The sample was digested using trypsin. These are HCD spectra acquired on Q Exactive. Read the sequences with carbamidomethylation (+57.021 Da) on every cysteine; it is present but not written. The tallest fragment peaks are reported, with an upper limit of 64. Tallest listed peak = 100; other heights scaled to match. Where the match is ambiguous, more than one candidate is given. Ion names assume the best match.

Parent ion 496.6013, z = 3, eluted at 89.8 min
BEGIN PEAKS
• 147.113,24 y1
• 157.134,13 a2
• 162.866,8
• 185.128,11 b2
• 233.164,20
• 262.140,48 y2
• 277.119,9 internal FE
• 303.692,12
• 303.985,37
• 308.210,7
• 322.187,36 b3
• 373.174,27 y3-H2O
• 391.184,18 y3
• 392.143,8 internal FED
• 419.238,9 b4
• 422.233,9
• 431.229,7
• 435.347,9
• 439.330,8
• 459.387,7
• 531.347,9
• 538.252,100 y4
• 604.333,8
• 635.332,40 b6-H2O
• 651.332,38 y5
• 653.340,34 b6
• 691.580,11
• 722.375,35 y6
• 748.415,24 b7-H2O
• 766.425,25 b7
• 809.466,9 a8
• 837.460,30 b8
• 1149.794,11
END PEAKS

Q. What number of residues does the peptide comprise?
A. Peptide length = 13 residues.

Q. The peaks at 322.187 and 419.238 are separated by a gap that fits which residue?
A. The match is proline (P): gap 97.051, residue mass 97.053.

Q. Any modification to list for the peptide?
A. Modifications to report: none.

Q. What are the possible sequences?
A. LAHPFSLAIFEDK
How sure: almost certain, 99%

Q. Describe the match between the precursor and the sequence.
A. Since the calculated m/z is 496.6013, the error works out to 0.0 ppm.

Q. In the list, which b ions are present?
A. b2, b3, b4, b6, b7 and b8.

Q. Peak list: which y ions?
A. y1, y2, y3, y4, y5 and y6.

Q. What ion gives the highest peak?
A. Peak at m/z 538.252, assigned y4: the last 4 residues (FEDK), charge 1+.